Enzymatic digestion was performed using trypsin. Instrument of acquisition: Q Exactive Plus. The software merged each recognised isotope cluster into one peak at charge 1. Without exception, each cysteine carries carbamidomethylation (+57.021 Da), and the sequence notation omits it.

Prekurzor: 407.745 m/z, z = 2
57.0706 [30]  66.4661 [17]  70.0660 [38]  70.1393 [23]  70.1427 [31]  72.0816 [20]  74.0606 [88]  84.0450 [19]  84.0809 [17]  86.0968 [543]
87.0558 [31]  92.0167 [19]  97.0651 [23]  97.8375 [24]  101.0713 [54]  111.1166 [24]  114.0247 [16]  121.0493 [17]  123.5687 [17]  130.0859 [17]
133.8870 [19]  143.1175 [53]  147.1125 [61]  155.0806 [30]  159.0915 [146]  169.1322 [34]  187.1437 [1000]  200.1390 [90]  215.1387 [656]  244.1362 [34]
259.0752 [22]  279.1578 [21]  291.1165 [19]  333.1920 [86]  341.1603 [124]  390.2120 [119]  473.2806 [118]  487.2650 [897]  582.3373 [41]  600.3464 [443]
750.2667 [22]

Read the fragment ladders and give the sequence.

The precursor ion (m/z 407.745, charge 2+) has a neutral mass of 813.475 Da.

y series read C-terminus first; origin at water plus a proton (19.018):
y1 147.1125: +128.0947 = K
y2 333.1920: +186.0795 = W
y3 390.2120: +57.0200 = G
y4 487.2650: +97.0530 = P
y5 600.3464: +113.0814 = L/I
From the last y ion to the intact peptide (MH+): 214.14 = possibly L/I + T

Combined: [gap 214.14]LPGWK. These steps give only the mass of each gap. I and L are not distinguished.

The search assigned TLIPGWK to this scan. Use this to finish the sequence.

TL accounts for the 214.14 gap (calc. 214.132).
Peptide mass: 813.475 Da (calculated).

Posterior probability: 0.99
Fragment assignments: 147.1125 [y1]; 333.1920 [y2]; 390.2120 [y3]; 487.2650 [y4]; 244.1362 [y4²⁺]; 600.3464 [y5]; 215.1387 [b2]; 130.0859 [y1-NH3]; 74.0606 [a1]; 187.1437 [a2]; 155.0806 [internal PG]; 341.1603 [internal PGW]; 70.0660 [immonium P]; 84.0809 [immonium K-NH3]; 86.0968 [immonium L/I]; 159.0915 [immonium W]